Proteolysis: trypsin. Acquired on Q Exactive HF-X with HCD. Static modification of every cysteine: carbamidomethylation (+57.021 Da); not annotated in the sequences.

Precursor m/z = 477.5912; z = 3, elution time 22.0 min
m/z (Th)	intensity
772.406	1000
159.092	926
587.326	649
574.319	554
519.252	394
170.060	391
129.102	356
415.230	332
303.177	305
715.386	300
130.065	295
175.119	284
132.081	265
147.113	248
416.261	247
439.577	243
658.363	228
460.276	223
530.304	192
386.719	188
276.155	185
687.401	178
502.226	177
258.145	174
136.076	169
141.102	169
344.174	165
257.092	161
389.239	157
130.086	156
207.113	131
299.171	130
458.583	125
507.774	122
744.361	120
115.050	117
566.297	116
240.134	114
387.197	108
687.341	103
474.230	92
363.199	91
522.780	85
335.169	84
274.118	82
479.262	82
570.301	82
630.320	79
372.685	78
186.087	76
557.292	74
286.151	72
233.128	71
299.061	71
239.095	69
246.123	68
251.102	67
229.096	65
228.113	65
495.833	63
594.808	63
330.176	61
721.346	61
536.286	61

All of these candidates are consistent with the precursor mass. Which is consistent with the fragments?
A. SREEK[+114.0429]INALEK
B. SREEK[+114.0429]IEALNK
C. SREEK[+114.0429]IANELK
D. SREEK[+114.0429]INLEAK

Best fit: A
b and y ions matched: 9 for A, 6 for B, 7 for C and 7 for D.

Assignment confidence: very high, 99%
Annotation: 129.102 is y1-H2O, 130.086 is y1-NH3, 147.113 is y1, 258.145 is y2-H2O, 276.155 is y2, 372.685 is b5^2+, 389.239 is y3, 460.276 is y4, 474.230 is a4, 502.226 is b4, 557.292 is y5-NH3, 574.319 is y5, 687.401 is y6, 744.361 is b5